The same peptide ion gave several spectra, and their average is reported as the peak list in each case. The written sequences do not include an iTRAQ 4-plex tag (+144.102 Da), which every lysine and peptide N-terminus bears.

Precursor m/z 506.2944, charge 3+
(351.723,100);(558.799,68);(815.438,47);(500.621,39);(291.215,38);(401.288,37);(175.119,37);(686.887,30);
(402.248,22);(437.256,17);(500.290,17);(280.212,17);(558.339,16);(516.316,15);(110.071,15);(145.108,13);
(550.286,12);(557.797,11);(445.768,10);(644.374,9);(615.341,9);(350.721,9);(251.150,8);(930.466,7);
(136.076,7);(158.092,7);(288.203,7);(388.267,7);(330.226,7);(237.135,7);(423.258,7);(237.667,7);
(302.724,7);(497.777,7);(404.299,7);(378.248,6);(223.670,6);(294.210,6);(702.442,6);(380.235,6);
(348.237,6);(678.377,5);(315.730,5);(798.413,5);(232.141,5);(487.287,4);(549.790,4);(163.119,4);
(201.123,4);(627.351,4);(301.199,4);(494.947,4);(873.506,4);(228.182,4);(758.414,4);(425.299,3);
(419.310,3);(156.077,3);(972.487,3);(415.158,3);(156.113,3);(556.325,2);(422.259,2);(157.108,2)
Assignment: GKLDGNQDLIR - firm
Chemical formula: C59[13C]6H113N19[15N]2O20
Calculated mass: 1515.8613 Da
Explained intensity: 64%
Cleavages seen: 9 of 10
Order taken from the database: G1-K2
Assigned peaks: y1 = 175.119; y2 = 288.203; y3 = 401.288; y4 = 516.316; y5 = 644.374; y6 = 758.414; y7 = 815.438; y8 = 930.466; b2²⁺ = 237.667; b3²⁺ = 294.210; b4 = 702.442; b4²⁺ = 351.723; b5²⁺ = 380.235; b6 = 873.506; b6²⁺ = 437.256; b8²⁺ = 558.799; b9²⁺ = 615.341; y1-H2O = 157.108; y1-NH3 = 158.092; y5-NH3 = 627.351; y7-NH3 = 798.413; b8-H2O²⁺ = 549.790; b8-NH3²⁺ = 550.286; prec-H2O³⁺ = 500.290; prec-NH3³⁺ = 500.621; int(DGNQ) = 415.158; int(KLDG) = 558.339; cleaved tag = 145.108

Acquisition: The sample was obtained from Plasmodium falciparum. MS/MS fragmentation: HCD.